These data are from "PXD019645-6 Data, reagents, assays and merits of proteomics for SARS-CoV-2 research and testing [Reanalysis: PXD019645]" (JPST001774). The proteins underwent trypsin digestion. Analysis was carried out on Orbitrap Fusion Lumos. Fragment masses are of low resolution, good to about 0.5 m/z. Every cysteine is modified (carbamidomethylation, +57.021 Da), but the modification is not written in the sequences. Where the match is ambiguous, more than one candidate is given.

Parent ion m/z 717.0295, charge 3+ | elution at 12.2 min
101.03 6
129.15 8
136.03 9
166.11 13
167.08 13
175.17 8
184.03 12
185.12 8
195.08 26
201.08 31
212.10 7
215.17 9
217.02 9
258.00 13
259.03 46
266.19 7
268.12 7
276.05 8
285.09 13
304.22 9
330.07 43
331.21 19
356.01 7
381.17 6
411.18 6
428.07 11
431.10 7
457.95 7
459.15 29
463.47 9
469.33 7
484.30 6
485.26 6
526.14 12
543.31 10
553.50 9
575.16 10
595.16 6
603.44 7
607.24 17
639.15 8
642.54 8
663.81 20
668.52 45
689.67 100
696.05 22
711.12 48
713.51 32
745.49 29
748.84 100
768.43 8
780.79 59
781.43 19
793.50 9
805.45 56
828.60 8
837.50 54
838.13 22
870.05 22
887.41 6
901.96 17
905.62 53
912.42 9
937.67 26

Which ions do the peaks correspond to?
175.17: y1 +R; 166.11: y2++ +R; 607.24: y4 +M[+15.9949]E; 304.22: y4++; 793.50: y6 +AD; 603.44: y10++; 639.15: y11++ +A; 696.05: y12++ +N; 745.49: y13++ +V; 780.79: y14++ +A; 837.50: y15++ +I; 901.96: y16++ +E; 937.67: y17++ +A; 276.05: b2 +QM[+15.9949]; 828.60: y15-H2O++; 258.00: b2-H2O; 259.03: b2-NH3; 330.07: b3-NH3; 459.15: b4-NH3; 101.03: a1; 711.12: precursor-H2O+++

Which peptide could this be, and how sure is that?
QM[+15.9949]AEIAVNAVLTVADM[+15.9949]ERR (99%)